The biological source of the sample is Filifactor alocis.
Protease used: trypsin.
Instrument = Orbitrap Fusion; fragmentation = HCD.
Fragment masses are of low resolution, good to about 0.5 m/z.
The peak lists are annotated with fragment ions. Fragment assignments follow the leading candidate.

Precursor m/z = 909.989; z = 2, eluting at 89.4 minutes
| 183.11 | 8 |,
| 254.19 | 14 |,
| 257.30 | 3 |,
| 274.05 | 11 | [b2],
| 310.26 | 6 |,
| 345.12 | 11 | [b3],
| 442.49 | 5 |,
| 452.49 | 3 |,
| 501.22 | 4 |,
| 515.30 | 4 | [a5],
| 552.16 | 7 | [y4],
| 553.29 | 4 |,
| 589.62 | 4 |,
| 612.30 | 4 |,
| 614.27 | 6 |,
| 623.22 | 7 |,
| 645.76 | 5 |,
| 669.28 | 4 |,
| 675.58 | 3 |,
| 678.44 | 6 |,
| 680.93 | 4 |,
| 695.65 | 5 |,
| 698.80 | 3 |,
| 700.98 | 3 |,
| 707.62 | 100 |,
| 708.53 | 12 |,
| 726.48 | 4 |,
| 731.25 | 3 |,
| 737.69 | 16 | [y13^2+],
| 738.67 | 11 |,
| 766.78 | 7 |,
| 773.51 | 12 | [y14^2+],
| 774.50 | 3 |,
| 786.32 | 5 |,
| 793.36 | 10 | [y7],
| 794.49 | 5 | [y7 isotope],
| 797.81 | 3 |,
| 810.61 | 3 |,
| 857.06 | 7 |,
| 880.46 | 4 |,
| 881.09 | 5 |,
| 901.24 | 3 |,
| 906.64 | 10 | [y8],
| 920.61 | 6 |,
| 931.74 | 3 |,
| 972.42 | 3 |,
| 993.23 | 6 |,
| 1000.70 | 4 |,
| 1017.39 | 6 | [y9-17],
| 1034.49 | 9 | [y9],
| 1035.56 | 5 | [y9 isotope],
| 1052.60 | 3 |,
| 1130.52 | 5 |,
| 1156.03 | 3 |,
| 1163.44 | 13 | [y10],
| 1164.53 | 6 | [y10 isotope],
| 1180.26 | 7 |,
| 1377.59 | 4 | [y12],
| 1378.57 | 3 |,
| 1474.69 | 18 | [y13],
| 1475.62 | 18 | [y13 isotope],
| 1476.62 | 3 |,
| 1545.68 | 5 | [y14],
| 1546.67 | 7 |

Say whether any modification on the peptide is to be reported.
The answer is yes: carbamidomethylation on C2.

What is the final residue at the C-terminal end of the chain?
K, lysine.

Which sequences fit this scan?
1. IC[Carbamidomethyl]APTLEQIGAIELYK | 0.99

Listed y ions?
y4, y7, y8, y9, y10, y12, y13 and y14.